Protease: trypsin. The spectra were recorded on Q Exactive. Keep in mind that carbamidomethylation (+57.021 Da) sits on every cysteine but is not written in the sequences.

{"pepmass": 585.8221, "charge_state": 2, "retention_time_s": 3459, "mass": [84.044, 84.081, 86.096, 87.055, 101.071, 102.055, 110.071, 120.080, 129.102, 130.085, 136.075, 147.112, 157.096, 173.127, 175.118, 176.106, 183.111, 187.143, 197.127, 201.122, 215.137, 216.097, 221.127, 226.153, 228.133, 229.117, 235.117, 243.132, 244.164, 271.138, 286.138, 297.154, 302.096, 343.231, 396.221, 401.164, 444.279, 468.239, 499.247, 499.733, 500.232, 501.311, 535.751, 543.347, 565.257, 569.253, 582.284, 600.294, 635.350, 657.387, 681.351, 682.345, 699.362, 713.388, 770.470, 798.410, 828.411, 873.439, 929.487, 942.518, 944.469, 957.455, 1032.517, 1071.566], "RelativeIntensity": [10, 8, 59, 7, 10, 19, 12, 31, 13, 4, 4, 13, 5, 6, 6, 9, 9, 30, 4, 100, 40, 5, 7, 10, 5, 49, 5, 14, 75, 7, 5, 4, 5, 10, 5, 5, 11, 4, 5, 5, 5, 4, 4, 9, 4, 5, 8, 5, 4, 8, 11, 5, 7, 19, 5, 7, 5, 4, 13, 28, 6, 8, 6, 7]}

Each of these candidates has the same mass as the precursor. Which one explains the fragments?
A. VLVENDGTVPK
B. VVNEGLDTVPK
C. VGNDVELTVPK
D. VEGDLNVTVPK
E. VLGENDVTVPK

VEGDLNVTVPK, option D. Matches among the b and y ions: 7 for A, 7 for B, 8 for C, 13 for D and 7 for E.

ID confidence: 99%
Assigned peaks:
imm E-H2O: 84.044
imm K-NH3: 84.081
imm L/I: 86.096
imm N: 87.055
imm E: 102.055
y1-H2O: 129.102
y1-NH3: 130.085
y1: 147.112
internal VP: 197.127
a2: 201.122
y2-H2O: 226.153
internal LN: 228.133
b2: 229.117
y2: 244.164
b3: 286.138
internal EGD: 302.096
y3: 343.231
b4: 401.164
y4: 444.279
y5: 543.347
y6: 657.387
y7: 770.470
b8: 828.411
y9: 942.518
y10: 1071.566